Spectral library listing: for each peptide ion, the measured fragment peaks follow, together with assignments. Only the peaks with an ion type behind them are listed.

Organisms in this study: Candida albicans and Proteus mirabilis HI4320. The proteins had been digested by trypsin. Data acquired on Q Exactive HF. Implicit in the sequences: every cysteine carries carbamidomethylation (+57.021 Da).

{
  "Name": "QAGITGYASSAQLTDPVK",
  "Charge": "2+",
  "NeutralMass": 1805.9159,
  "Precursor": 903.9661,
  "ms2": [[129.10,19,"y(1)-H2O"],[130.09,15,"y(1)-NH3"],[136.08,52,"immonium Y"],[147.11,28,"y(1)"],[169.13,19,"int(PV-CO)"],[172.11,20,"a(2)"],[182.09,25,"b(2)-H2O"],[183.08,35,"b(2)-NH3"],[197.13,24,"int(PV)"],[200.10,64,"b(2)"],[215.14,14,"int(IT)"],[239.11,30,"b(3)-H2O"],[240.10,22,"b(3)-NH3"],[246.18,12,"y(2)"],[257.12,51,"b(3)"],[272.16,18,"int(GIT)"],[322.14,11,"int(TGY)"],[343.23,100,"y(3)"],[352.20,18,"b(4)-H2O"],[353.18,12,"b(4)-NH3"],[454.23,20,"b(5)-NH3"],[458.26,14,"y(4)"],[511.25,12,"b(6)-NH3"],[559.31,19,"y(5)"],[672.39,19,"y(6)"],[871.48,12,"y(8)"],[958.51,13,"y(9)"],[1045.55,16,"y(10)"],[1046.54,19,"y(10) iso1"],[1116.58,15,"y(11)"],[1117.59,17,"y(11) iso1"],[1336.66,15,"y(13)"],[1437.71,16,"y(14)"]]
}
P(correct): 0.99

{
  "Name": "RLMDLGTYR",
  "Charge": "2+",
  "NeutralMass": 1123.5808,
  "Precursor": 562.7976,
  "ms2": [[136.08,98,"immonium Y"],[157.11,16,"y(1)-H2O"],[158.09,36,"y(1)-NH3"],[175.12,100,"y(1)"],[253.17,13,"b(2)-NH3"],[321.16,25,"y(2)-NH3"],[499.23,22,"b(4)-NH3"],[516.26,71,"b(4)"],[554.28,18,"p-NH3++"],[609.34,72,"y(5)"],[686.37,15,"b(6)"],[787.42,16,"b(7)"],[855.41,16,"y(7)"],[968.48,22,"y(8)"]]
}
P(correct): 0.99

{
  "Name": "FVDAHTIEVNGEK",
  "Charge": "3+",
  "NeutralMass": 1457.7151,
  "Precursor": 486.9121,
  "ms2": [[120.08,100,"immonium F"],[129.10,22,"y(1)-H2O"],[130.09,13,"y(1)-NH3"],[147.11,15,"y(1)"],[219.15,16,"a(2)"],[258.14,3,"y(2)-H2O"],[324.13,4,"int(DAH)"],[333.18,6,"y(3)"],[447.22,14,"y(4)"],[546.28,4,"y(5)"],[675.32,4,"y(6)"],[788.42,4,"y(7)"]]
}
P(correct): 0.99